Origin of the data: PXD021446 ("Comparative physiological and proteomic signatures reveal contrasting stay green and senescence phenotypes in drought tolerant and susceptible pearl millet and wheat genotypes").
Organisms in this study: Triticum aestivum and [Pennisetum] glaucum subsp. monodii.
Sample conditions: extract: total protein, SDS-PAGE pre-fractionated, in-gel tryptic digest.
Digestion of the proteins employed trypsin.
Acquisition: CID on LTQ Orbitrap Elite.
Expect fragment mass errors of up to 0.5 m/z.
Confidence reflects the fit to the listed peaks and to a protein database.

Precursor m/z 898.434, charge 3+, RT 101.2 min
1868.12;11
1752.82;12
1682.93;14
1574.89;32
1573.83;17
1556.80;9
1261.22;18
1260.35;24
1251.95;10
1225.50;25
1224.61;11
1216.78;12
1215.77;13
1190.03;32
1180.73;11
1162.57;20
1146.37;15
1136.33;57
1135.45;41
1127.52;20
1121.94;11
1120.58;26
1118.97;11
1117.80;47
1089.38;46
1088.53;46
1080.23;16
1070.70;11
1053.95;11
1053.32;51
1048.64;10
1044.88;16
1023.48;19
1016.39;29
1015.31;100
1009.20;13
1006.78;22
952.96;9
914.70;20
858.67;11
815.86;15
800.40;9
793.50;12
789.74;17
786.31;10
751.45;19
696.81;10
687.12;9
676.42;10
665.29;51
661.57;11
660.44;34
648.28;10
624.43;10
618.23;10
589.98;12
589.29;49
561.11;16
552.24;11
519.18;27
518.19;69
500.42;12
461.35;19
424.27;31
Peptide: FLYPGSPGLDDPLSNPFSEAAGGSAAR
Match confidence: 0.99
PTMs: none | Theoretical neutral mass: 2692.2769 Da | Matched intensity: 49% | Bond coverage: 14 of 26 | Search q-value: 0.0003 | Order not shown by the fragments: F1-Y3, P4-S6, P7-D11, P12-L13, F17-S18, G23-A25
Assigned peaks: y21 2+ at 1015.31; y6 at 518.19; b6 at 665.29; b20 2+ at 1053.32; y7 at 589.29; b21 2+ at 1088.53; y24 2+ at 1135.45; y8 at 660.44; b3 at 424.27; y6 isotope at 519.18; y12 at 1120.58; b26 2+ at 1260.35; b11 at 1162.57; y5 at 461.35; y11 at 1023.48; b15 at 1573.83; b25-H2O 2+ at 1215.77; b25 2+ at 1224.61; y13 2+ at 618.23; b13 2+ at 687.12; b18 2+ at 952.96; b15-NH3 at 1556.80